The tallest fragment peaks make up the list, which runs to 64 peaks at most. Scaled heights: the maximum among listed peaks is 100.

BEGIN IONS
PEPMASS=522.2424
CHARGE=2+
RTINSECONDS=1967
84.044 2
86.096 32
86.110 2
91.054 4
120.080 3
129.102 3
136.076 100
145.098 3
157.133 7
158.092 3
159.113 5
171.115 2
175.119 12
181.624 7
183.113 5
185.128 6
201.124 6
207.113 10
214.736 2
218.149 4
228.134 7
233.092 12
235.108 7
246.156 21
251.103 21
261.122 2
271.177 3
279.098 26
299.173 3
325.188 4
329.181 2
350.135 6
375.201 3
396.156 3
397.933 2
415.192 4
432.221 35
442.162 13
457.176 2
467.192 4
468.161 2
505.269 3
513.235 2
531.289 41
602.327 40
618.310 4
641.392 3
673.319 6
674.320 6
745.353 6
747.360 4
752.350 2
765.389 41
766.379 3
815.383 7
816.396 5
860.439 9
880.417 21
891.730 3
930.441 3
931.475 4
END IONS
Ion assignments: {"imm(E-H2O)": 84.04, "imm(Y)": 136.08, "y1-NH3": 158.09, "int. AV": 171.12, "y1": 175.12, "int. YA-CO": 207.11, "int. AVG": 228.13, "int. YA": 235.11, "y2": 246.16, "a2": 251.10, "b2": 279.10, "int. DYA": 350.14, "y3": 375.20, "y4-NH3": 415.19, "y4": 432.22, "b3": 442.16, "precursor-H2O^2+": 513.24, "y5": 531.29, "y6": 602.33, "y7": 765.39, "y8": 880.42}
Best match: YDYAVGEAR
Confidence in the match: confident, 99%
Mods: none | Molecular formula: C46H66N12O16 | Theoretical neutral mass: 1042.4720 Da | Precursor mass error: -1.7 ppm | Explained intensity: 68% | Cleavages seen: 8 of 8 | Neutral mass: 1042.470 Da

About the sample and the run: Source species: Arabidopsis thaliana. The enzyme used for digestion was trypsin. Spectra were recorded on Orbitrap Fusion using HCD fragmentation.